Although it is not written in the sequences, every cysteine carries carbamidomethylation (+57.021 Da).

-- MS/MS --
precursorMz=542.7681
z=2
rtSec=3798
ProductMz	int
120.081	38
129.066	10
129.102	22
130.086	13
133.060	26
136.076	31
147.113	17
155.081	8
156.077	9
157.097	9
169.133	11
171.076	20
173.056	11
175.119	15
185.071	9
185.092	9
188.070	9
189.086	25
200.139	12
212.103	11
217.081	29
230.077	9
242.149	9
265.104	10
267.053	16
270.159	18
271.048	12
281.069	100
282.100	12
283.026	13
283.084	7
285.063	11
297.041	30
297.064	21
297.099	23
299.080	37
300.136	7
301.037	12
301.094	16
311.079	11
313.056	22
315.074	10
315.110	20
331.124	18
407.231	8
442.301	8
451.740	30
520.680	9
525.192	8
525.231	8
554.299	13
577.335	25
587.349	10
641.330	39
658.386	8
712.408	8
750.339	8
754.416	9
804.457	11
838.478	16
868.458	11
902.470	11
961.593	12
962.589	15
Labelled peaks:
m/z 120.081: imm F
m/z 129.102: y1-18
m/z 130.086: y1-17
m/z 147.113: y1
m/z 189.086: a2
m/z 217.081: b2
m/z 331.124: b3
m/z 407.231: y3
m/z 554.299: y4
m/z 577.335: y5-64
m/z 641.330: y5
m/z 754.416: y6
m/z 804.457: y7-64
m/z 868.458: y7
Best hit: TDNISFM[Oxidation]LK
Match probability: 0.99
Competing matches: none found
Mods: oxidation on M7; Theoretical neutral mass: 1083.5270 Da; Mass error: -5.0 ppm; Explained intensity: 26%; Backbone bonds with an ion: 6 of 8; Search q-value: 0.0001; Protein's organism: Homo sapiens; Neutral mass: 1083.522 Da; Order not fixed by the main ion series: T1-D2, M7-L8

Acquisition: Taxon: Homo sapiens. Kinome profiling of an immortalized human Schwann cell line (02.3 2lambda) comparing a control line with three NF2 knockout clones generated by CRISPR-Cas9, to find kinases altered by NF2 loss in schwannoma models. Kinases were enriched by multiplexed inhibitor beads and measured by LC-MS/MS. Recorded for this sample: strain: hTERT ipn02.3 2lambda Schwann cell line; material: cultured Schwann cells; genotype: NF2 knockout; clone: NF2 knockout clone 3; medium: DMEM with 10% fetal bovine serum; extract: multiplexed kinase inhibitor bead (MIB) enrichment. Proteolytic enzyme: trypsin. Run on Q Exactive HF, fragmented with HCD.